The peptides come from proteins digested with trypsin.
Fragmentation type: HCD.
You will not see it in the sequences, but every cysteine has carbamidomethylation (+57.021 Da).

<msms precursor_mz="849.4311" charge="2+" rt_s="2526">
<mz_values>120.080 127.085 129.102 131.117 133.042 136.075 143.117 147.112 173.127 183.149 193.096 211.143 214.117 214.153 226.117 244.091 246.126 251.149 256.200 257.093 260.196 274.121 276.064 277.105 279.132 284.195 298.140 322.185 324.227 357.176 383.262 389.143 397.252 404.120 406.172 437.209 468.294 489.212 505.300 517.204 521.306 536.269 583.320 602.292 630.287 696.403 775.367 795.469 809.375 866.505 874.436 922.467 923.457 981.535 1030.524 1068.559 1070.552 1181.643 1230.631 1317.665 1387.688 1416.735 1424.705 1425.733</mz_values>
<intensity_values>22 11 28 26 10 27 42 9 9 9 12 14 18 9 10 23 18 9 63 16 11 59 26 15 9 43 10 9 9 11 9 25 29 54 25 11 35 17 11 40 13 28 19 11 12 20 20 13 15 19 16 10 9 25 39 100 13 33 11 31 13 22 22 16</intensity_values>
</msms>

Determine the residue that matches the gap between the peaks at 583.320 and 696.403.
Gap of 113.083 observed, consistent with residue mass 113.084 for leucine or isoleucine (L/I).

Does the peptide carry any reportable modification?
None.

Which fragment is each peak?
129.102 (y1-H2O), 133.042 (Imm-C(cam)), 147.112 (y1), 246.126 (a2), 260.196 (y2), 274.121 (b2), 284.195 (internal AVL), 322.185 (internal AHL), 357.176 (internal DQI), 389.143 (b3), 397.252 (y3), 404.120 (internal CDQ), 437.209 (internal LDAH), 468.294 (y4), 489.212 (a4), 517.204 (b4), 583.320 (y5), 602.292 (a5), 630.287 (b5), 696.403 (y6), 795.469 (y7), 866.505 (y8), 981.535 (y9), 1068.559 (y10), 1181.643 (y11), 1424.705 (y13)

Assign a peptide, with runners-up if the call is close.
1. ICDQISDAVLDAHLK, secure, 99%

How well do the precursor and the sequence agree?
Error +1.3 ppm vs. calculated m/z 849.4300.

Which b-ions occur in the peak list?
b2, b3, b4 and b5.

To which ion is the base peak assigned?
Identity of m/z 1068.559: y10 - the last 10 residues (SDAVLDAHLK), charge 1+.

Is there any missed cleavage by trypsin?
It has none.